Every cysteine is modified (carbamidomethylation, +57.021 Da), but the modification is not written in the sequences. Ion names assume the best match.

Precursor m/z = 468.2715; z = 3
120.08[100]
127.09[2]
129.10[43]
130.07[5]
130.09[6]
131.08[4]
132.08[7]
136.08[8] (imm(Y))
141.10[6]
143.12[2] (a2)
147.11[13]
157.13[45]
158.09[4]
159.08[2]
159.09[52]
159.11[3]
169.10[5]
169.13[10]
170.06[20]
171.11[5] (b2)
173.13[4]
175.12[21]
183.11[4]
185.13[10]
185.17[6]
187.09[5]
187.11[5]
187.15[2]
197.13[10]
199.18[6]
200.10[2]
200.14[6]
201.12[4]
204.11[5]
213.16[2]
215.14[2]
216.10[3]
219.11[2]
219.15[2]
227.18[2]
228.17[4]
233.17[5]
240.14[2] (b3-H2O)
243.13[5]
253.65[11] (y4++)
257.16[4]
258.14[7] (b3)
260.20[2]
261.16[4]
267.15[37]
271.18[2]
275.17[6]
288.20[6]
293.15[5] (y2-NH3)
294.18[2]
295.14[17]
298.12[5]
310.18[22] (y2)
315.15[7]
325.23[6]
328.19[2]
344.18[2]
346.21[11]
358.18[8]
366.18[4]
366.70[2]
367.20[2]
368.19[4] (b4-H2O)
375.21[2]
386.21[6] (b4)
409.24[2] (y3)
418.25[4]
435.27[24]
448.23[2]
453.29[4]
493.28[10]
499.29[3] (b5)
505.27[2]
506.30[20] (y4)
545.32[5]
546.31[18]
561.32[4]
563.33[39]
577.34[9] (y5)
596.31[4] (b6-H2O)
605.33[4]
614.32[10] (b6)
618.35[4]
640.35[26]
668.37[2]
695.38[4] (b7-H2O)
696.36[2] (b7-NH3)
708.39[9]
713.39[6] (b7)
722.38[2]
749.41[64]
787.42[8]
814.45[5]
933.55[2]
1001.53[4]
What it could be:
1. LGSQLDVLAPVKY	0.90
Modified residues: none
Formula: C65H107N15O19
Calculated monoisotopic mass: 1401.7868 Da
Backbone bonds with an ion: 10 of 12
Residues whose order the peaks leave open: L1-G2, K12-Y13

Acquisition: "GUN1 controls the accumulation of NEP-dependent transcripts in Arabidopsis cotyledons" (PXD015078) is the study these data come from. Origin (species): Arabidopsis thaliana. Experimental condition: strain: Col-0; genotype: wild type; material: seedlings (cotyledons); treatment: lincomycin; time: 6 days after sowing; extract: soluble protein fraction. Digested with trypsin. The mass spectrometer was Q Exactive.